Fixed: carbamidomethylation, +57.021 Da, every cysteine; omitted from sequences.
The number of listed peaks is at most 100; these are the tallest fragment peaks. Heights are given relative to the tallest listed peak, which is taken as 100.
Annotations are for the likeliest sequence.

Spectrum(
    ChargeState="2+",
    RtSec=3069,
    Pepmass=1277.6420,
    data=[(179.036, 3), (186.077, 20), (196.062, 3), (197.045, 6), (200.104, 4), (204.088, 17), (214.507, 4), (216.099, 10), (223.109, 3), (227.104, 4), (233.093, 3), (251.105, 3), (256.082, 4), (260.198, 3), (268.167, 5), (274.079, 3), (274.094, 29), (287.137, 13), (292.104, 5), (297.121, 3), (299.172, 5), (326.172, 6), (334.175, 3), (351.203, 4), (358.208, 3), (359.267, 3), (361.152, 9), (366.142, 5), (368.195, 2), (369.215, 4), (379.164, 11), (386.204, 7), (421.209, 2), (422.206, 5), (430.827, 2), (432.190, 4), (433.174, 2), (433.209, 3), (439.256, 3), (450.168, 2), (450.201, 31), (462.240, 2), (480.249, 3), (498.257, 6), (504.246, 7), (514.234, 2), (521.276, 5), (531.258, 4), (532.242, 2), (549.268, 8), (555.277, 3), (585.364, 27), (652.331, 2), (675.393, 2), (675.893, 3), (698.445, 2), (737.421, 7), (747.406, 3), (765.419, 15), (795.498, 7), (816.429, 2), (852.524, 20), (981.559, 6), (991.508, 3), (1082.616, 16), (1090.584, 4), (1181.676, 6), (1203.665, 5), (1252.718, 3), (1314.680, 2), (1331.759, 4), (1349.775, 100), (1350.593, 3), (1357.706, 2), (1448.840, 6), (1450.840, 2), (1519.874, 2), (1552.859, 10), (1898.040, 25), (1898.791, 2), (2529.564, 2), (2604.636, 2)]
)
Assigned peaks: {"y2+ +LK": 260.198, "y3+ +V": 359.267, "y5+ +PE": 585.364, "y6+ +I": 698.445, "y7+ +P": 795.498, "y8+ +G": 852.524, "y9+ +E": 981.559, "y10+ +T": 1082.616, "y11+ +V": 1181.676, "y12+ +A": 1252.718, "y13+ +P": 1349.775, "y13++": 675.393, "y14+ +V": 1448.840, "y15+ +A": 1519.874, "b2+ +YS": 251.105, "b3+ +Q": 379.164, "b4+ +A": 450.201, "b5+ +V": 549.268, "b8+ +PAV": 816.429, "y13-H2O+": 1331.759, "b2-H2O+": 233.093, "b3-H2O+": 361.152, "b4-H2O+": 432.190, "b4-NH3+": 433.174, "b5-H2O+": 531.258, "b5-NH3+": 532.242, "a2+": 223.109, "a4+": 422.206, "a5+": 521.276, "HexNAc-H2O": 186.077, "HexNAc": 204.088, "NeuAc-H2O": 274.094, "NeuAc": 292.104, "HexHexNAc": 366.142, "Y0+": 1898.040, "internal-QA": 200.104, "internal-SQ": 216.099, "internal-PE": 227.104, "internal-AVP": 268.167, "internal-SQA": 287.137, "internal-QAV": 299.172, "internal-PEV": 326.172, "internal-PAVT": 369.215, "internal-SQAV": 386.204, "internal-IPEV": 439.256, "internal-PAVTE": 498.257, "internal-PAVTEG": 555.277, "y13++ iso1": 675.893}
Peptide matches:
* YSQAVPAVTEGPIPEVLK plus O-linked sugar of composition HexNAc1Hex1NeuAc1 (+656.228 Da), site not determined 90%

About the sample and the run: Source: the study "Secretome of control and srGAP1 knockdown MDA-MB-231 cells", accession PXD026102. Derived from Homo sapiens. Conditions of this sample: strain: MDA-MB-231; material: conditioned medium (secretome); health: breast cancer; time: 48 h conditioning. The sample was digested using trypsin. Instrument: Q Exactive HF.